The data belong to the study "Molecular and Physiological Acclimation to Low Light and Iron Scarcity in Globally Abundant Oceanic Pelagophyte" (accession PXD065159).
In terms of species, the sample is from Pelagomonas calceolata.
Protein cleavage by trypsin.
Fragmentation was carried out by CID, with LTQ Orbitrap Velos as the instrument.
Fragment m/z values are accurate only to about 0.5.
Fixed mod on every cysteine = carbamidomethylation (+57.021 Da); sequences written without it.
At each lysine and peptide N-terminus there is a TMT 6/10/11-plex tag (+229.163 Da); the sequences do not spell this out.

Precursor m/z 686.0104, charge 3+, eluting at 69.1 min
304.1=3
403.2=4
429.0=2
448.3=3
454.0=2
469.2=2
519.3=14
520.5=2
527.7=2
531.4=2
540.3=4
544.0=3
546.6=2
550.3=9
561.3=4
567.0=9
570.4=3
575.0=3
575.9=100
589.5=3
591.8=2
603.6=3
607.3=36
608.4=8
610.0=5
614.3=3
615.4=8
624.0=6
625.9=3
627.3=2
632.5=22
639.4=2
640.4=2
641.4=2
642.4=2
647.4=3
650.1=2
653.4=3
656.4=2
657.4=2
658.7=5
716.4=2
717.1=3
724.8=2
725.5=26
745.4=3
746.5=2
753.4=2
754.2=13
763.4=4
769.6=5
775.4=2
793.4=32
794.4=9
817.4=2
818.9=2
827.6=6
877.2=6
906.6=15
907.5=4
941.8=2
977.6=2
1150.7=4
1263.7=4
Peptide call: AFAPM(ox)SDNALWGFVER (confidence 99%)
Elemental formula: C91[13C]4H139N22[15N]O26S
Monoisotopic mass: 2055.0087 Da
Cleavages seen: 9 of 15
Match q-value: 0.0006
Taxon: Pelagomonas calceolata
Residues the ladder does not order: A1-F2, P4-M5, S6-N8, V14-R16
Peak annotations: 575.9 -> b9++; 607.3 -> y5; 793.4 -> y6; 725.5 -> b11++; 632.5 -> b10++; 906.6 -> y7; 519.3 -> b3; 754.2 -> b12++; 550.3 -> y4; 567.0 -> b9-H2O++; 794.4 -> y6 isotope; 608.4 -> y5 isotope; 827.6 -> b13++; 769.6 -> y13++; 540.3 -> b8++; 403.2 -> y3; 763.4 -> b5; 1263.7 -> b10; 1150.7 -> b9; 907.5 -> y7 isotope; 647.4 -> y11++; 448.3 -> b2; 520.5 -> b3 isotope; 977.6 -> y8